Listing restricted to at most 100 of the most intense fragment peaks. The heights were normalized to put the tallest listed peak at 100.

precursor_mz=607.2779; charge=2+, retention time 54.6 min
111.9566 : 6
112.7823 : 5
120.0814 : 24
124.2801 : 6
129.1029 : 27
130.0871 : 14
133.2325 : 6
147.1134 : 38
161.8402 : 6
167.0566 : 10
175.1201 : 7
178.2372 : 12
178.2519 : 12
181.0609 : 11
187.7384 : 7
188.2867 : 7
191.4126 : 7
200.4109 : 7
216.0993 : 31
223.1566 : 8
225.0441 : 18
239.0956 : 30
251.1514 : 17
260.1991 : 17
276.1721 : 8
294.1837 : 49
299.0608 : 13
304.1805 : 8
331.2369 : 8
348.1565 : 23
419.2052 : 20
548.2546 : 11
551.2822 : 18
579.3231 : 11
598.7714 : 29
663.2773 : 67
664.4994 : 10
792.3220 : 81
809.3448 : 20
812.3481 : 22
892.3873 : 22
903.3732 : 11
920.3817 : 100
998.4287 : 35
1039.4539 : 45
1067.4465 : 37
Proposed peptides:
  RFDEDEQFK, probability 0.99
PTMs: none
Bond coverage: 7 of 8
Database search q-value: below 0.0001
Source protein: Probable arginine--tRNA ligase, cytoplasmic (rars-1, Q19825)
Protein positions: 331-339
Stretches of unproven order: R1-F2
Fragment annotation:
y1	147.1134
y2	294.1837
y4	551.2822
b2	304.1805
b3	419.2052
b4	548.2546
b5	663.2773
b6	792.3220
b7	920.3817
b8	1067.4465
y1-H2O	129.1029
y1-NH3	130.0871
y2-H2O	276.1721
y7-H2O	892.3873
y8-H2O	1039.4539
parent-NH3(2+)	598.7714
imm(F)	120.0814

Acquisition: This one is from Caenorhabditis elegans. Sample conditions: material: whole body; genotype: wild type; treatment: Pseudomonas lurida MYb11; time: 12 h post L4 (young adult); medium: peptone-free medium plates. For digestion, trypsin was used. Recorded with HCD fragmentation (instrument: Orbitrap Fusion Lumos).